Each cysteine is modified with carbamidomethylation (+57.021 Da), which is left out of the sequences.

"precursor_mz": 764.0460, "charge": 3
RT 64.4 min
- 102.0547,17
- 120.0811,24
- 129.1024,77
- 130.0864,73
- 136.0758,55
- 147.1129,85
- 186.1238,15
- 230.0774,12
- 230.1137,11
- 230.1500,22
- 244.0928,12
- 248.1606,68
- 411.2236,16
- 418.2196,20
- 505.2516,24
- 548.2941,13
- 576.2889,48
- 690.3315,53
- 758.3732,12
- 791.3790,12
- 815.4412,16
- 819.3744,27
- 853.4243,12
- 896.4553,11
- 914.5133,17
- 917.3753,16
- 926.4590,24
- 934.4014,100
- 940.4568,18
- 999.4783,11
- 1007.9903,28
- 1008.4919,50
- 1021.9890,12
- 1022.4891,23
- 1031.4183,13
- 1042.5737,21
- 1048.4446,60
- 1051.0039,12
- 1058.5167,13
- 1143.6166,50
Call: RFNSANEDNVTQVRTFYTK
Match confidence: 99%
Mods: none
Monoisotopic mass: 2289.1138 Da
Precursor error: +1.0 ppm
Bonds covered: 14 of 18
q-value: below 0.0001
From protein: Catalase (Cat, P24270)
Protein's organism: Mus musculus
Observed mass: 2289.116 Da
Marked peaks:
- 102.0547,17 (immonium E)
- 120.0811,24 (immonium F)
- 129.1024,77 (y1-H2O)
- 130.0864,73 (y1-NH3)
- 136.0758,55 (immonium Y)
- 147.1129,85 (y1)
- 186.1238,15 (none)
- 230.0774,12 (int(DN))
- 230.1137,11 (int(TQ))
- 230.1500,22 (y2-H2O)
- 244.0928,12 (int(NE))
- 248.1606,68 (y2)
- 411.2236,16 (y3)
- 418.2196,20 (b3)
- 505.2516,24 (b4)
- 548.2941,13 (a5)
- 576.2889,48 (b5)
- 690.3315,53 (b6)
- 758.3732,12 (p-NH3^3)
- 791.3790,12 (a7)
- 815.4412,16 (y6)
- 819.3744,27 (b7)
- 853.4243,12 (none)
- 896.4553,11 (none)
- 914.5133,17 (y7)
- 917.3753,16 (b8-NH3)
- 926.4590,24 (none)
- 934.4014,100 (b8)
- 940.4568,18 (b16^2)
- 999.4783,11 (none)
- 1007.9903,28 (none)
- 1008.4919,50 (none)
- 1021.9890,12 (b17^2)
- 1022.4891,23 (b17^2+i)
- 1031.4183,13 (b9-NH3)
- 1042.5737,21 (y8)
- 1048.4446,60 (b9)
- 1051.0039,12 (none)
- 1058.5167,13 (y18-H2O^2)
- 1143.6166,50 (y9)

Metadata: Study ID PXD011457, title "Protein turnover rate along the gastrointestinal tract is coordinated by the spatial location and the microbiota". Source species: Mus musculus. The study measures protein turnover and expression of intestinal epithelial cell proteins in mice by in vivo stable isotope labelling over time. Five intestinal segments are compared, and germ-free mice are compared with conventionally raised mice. Sample details: fraction: SAX fraction pH 11. Peptides were generated by digestion with trypsin. Fragmentation was carried out by HCD.